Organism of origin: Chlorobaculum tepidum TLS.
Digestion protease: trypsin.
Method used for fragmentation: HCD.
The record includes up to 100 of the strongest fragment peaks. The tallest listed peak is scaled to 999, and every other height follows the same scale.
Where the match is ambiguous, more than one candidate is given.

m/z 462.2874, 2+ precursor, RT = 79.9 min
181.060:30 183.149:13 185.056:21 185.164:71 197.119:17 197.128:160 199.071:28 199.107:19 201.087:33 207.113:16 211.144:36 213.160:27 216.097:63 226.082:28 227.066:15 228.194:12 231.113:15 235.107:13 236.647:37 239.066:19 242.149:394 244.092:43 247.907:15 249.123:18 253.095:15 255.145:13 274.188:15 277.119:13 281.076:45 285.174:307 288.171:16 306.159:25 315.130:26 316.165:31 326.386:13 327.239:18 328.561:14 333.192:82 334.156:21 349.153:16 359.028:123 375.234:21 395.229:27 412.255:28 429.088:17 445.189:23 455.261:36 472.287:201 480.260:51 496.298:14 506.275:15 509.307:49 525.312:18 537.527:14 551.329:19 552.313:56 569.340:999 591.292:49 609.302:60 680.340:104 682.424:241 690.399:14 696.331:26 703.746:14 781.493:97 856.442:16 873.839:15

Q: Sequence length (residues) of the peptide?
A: Peptide length = 9 residues.

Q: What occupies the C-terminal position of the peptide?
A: R = arginine.

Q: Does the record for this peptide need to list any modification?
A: No, nothing to report.

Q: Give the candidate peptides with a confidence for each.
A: AAVLPPTVR
Confidence in the match: 99%

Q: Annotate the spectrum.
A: internal LP-CO (183.149), internal VL-CO (185.164), internal PT (199.107), internal LP (211.144), internal VL (213.160), y4++ (236.647), b3 (242.149), y2 (274.188), y5++ (285.174), y3 (375.234), internal PPTV (395.229), y4-NH3 (455.261), y4 (472.287), y5-H2O (551.329), y5-NH3 (552.313), y5 (569.340), y6 (682.424), y7 (781.493)

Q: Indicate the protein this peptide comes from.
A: Transketolase (tkt, Q8KBB9), residues 620 to 628.

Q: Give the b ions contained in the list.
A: b3.